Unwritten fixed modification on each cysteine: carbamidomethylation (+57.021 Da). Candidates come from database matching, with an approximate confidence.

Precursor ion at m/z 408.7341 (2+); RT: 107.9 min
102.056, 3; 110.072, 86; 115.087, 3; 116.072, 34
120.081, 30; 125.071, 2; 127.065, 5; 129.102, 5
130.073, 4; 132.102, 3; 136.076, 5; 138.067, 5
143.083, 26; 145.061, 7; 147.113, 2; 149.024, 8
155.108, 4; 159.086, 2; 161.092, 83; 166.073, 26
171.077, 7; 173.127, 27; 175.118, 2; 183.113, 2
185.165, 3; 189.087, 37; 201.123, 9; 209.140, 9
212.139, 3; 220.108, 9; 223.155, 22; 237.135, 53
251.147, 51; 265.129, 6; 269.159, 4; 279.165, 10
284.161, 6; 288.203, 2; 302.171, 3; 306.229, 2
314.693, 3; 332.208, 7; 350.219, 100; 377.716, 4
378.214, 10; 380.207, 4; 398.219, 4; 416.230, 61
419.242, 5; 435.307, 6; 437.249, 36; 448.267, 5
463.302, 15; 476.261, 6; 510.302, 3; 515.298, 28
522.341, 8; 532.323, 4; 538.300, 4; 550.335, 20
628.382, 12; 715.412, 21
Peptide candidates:
  TSIVHLF 98%
Monoisotopic mass: 815.4541 Da; Error: -0.6 ppm; Explained intensity: 66%; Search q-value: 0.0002; Peptide ends: one end was not made by the enzyme
Peaks accounted for:
| m/z | ion |
|---|---|
| 350.219 | IVH internal |
| 110.072 | immonium H |
| 161.092 | a2 |
| 416.230 | y3 |
| 237.135 | VH internal |
| 189.087 | b2 |
| 437.249 | SIVH internal |
| 120.081 | immonium F |
| 515.298 | y4 |
| 173.127 | SI-CO internal |
| 715.412 | y6 |
| 463.302 | IVHL internal |
| 628.382 | y5 |
| 209.140 | VH-CO internal |
| 201.123 | SI internal |
| 171.077 | b2-H2O |
| 284.161 | b3-H2O |
| 398.219 | y3-H2O |
| 538.300 | b5 |
| 510.302 | a5 |
| 302.171 | b3 |
| 314.693 | y5^2+ |
| 183.113 | SI-H2O internal |

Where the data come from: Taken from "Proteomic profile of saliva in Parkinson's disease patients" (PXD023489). Sampled organism(s): Homo sapiens. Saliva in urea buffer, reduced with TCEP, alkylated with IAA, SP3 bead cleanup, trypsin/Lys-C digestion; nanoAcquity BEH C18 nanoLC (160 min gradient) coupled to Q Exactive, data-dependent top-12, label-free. Conditions of this sample: material: saliva. Enzymatic digestion was performed using trypsin. Spectra were acquired on Q Exactive.